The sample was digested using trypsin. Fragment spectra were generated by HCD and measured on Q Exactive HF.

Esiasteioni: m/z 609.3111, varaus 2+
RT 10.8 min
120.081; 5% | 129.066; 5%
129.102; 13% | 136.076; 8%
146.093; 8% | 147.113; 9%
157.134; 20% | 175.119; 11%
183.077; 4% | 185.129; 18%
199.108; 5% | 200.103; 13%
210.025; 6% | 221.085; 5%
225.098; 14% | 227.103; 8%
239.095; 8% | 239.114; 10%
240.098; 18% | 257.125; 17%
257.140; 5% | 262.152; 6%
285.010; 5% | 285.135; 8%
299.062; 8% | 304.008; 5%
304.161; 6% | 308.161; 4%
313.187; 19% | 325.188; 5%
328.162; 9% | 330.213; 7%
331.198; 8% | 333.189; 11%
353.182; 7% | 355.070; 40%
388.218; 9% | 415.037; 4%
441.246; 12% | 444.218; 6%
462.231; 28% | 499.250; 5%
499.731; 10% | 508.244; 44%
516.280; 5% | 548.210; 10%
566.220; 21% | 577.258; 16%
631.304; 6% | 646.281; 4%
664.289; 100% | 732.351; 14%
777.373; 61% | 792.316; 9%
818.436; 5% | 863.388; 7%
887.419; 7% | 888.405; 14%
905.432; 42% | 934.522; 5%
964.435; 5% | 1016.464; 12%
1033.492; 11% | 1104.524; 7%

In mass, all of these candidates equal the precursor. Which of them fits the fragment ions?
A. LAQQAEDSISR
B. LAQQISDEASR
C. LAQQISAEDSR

Answer: B

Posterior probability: 99%
Ion assignments: 157.134 a2; 175.119 y1; 185.129 b2; 200.103 internal AQ; 257.125 internal QQ; 262.152 y2; 313.187 b3; 328.162 internal AQQ; 333.189 y3; 441.246 b4; 444.218 y4-H2O; 462.231 y4; 508.244 y9-H2O 2+; 577.258 y5; 646.281 y6-H2O; 664.289 y6; 777.373 y7; 887.419 y8-H2O; 888.405 y8-NH3; 905.432 y8; 1016.464 y9-NH3; 1033.492 y9; 1104.524 y10